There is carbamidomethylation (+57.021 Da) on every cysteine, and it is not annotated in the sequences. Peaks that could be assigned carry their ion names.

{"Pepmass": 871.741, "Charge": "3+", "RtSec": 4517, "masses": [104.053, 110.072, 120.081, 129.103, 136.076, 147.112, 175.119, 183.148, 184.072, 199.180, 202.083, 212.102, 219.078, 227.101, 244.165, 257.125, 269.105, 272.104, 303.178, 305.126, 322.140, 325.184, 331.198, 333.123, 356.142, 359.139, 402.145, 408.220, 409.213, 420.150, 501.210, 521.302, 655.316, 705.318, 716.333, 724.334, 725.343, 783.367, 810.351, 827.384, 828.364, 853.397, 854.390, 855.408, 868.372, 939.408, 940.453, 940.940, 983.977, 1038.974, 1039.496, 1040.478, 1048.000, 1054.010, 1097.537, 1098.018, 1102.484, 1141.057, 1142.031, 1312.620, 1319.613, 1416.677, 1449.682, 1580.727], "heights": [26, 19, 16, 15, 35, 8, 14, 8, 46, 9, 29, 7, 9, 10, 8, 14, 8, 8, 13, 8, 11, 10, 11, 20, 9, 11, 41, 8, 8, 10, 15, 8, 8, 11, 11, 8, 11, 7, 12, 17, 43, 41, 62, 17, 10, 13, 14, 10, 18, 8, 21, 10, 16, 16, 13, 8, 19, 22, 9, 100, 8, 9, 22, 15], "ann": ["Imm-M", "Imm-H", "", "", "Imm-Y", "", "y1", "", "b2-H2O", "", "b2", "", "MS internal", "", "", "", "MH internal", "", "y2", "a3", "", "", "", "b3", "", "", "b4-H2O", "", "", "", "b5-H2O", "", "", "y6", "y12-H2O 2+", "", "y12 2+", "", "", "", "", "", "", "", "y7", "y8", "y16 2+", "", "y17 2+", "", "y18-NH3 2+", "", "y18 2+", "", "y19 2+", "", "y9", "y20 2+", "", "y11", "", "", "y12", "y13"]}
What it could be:
1. (carb)-SAMSVQSSLVMHPIYAYGSEEQR, 99%
PTMs: carbamylation on the N-terminus; Calculated monoisotopic mass: 2612.1999 Da; From protein: Glutaryl-CoA dehydrogenase, mitochondrial (GCDH, Q92947); Organism: Homo sapiens

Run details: The sample analysed here came from Homo sapiens. Sample conditions: material: liver tissue; method: LC-MS/MS, Q Exactive HF. Proteins were cut into peptides with trypsin. Fragmentation: HCD.